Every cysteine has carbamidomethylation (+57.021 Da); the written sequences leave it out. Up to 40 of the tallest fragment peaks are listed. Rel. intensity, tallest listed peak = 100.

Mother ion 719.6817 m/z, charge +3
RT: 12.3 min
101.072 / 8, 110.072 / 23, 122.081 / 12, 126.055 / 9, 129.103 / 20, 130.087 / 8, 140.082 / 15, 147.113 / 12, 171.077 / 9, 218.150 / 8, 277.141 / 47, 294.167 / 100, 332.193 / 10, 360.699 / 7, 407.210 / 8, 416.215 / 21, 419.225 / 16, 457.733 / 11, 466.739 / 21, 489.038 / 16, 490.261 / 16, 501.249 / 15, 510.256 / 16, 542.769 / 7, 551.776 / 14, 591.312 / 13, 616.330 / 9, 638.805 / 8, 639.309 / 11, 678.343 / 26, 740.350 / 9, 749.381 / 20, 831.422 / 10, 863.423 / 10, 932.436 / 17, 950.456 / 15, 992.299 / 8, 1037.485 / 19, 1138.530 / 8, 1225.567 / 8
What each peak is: 147.11 y1 +K, 218.15 y2 +A, 332.19 y3 +N, 419.23 y4 +S, 490.26 y5 +A, 591.31 y6 +T, 678.34 y7 +S, 749.38 y8 +A, 863.42 y9 +N, 950.46 y10 +S, 1037.49 y11 +S, 1138.53 y12 +T, 1225.57 y13 +S, 932.44 y19(2+), 294.17 b2 +HR, 616.33 b5 +PPQ, 831.42 b7 +SQ, 416.22 b7(2+), 466.74 b8(2+) +T, 510.26 b9(2+) +S, 740.35 b14(2+), 129.10 y1-18, 130.09 y1-17, 277.14 b2-17, 407.21 b7-18(2+), 457.73 b8-18(2+), 501.25 b9-18(2+), 551.78 b10-18(2+), 638.81 b12-18(2+), 639.31 int. PPQSQT, 101.07 imm(Q), 110.07 imm(H)
Call: HRPPQSQTSTSSNASTASNAK (99%)
Mods: none | Molecular formula: C85H141N31O35 | Calculated monoisotopic mass: 2156.0206 Da | Bonds covered: 16 of 20 | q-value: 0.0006 | Observed mass: 2156.023 Da

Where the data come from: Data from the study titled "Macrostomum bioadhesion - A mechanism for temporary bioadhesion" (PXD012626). organism=Macrostomum lignano. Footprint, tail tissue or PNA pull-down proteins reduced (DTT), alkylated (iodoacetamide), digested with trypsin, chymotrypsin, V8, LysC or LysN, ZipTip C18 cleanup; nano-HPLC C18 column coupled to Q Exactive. The sample: strain: DV1. Enzyme used for proteolysis: trypsin. Acquired on Q Exactive with HCD.